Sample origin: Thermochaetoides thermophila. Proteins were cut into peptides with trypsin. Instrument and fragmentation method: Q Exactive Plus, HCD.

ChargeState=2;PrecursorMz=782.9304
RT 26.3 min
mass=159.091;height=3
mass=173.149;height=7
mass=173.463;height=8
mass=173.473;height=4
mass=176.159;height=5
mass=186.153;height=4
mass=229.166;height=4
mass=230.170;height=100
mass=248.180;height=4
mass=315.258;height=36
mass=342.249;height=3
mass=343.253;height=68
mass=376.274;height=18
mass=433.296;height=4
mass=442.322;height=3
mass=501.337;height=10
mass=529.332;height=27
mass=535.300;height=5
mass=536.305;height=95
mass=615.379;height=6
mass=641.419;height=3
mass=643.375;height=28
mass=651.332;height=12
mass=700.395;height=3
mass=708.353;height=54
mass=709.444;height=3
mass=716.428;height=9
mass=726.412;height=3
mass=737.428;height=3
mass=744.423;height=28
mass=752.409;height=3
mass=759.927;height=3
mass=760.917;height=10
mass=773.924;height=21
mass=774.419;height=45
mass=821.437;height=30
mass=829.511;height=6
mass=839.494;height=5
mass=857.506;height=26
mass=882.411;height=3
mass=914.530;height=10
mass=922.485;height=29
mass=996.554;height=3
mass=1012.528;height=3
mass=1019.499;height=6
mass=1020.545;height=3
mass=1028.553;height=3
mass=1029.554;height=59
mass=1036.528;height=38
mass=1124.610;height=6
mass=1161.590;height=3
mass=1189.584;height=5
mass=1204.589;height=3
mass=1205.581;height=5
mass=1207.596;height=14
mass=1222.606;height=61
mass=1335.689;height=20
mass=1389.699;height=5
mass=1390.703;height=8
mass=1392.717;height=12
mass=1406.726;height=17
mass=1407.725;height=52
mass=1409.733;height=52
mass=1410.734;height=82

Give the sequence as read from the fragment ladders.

The 2+ precursor ion, m/z 782.9304, has neutral mass 1563.846 Da.

The y series goes from the C-terminus, and its starting value is water plus a proton (19.018):
y1 376.274: +357.256 = K(+229.16)
y2 536.305: +160.031 = C(+57.02)
y3 651.332: +115.027 = D
y4 708.353: +57.021 = G
y5 821.437: +113.084 = L/I
y6 922.485: +101.048 = T
y7 1036.528: +114.043 = N
y8 1222.606: +186.078 = W
From the final y ion to the full peptide (MH+): 342.25 = L/I with the terminal +229.16

For the b series, read from the N-terminus and start from a proton (1.007):
b1 343.253: +342.246 = L/I with the terminal +229.16
b2 529.332: +186.079 = W
b3 643.375: +114.043 = N
b4 744.423: +101.048 = T
b5 857.506: +113.083 = L/I
b6 914.530: +57.024 = G
b7 1029.554: +115.024 = D
b8 1189.584: +160.030 = C(+57.02)
The gap from the last b ion to the whole peptide (MH+, less water) is 357.26, which corresponds to K(+229.16)

The sequence assigned to this spectrum is [TMT6plex]-LWNTLGDC[Carbamidomethyl]K[TMT6plex], and its computed mass is 1563.848 Da. Note that the steps do not separate L from I.

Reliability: 99%
Fragment matches: 159.09 immonium W, 230.17 cleaved tag, 315.26 a1, 343.25 b1, 376.27 y1, 501.34 a2, 529.33 b2, 536.31 y2, 615.38 a3, 643.38 b3, 651.33 y3, 708.35 y4, 716.43 a4, 726.41 b4-H2O, 744.42 b4, 773.92 parent-H2O++, 774.42 parent-NH3++, 821.44 y5, 829.51 a5, 839.49 b5-H2O, 857.51 b5, 914.53 b6, 922.49 y6, 1012.53 b7-NH3, 1019.50 y7-NH3, 1029.55 b7, 1036.53 y7, 1161.59 a8, 1189.58 b8, 1204.59 y8-H2O, 1205.58 y8-NH3, 1222.61 y8
Likely interfering peptide: [TMT6plex]-LVGAASEYLGK[TMT6plex], charge 2, m/z 783.47; its peaks: 433.30 y2, 442.32 b2, 641.42 b5, 709.44 y4, 996.55 y7, 1124.61 y9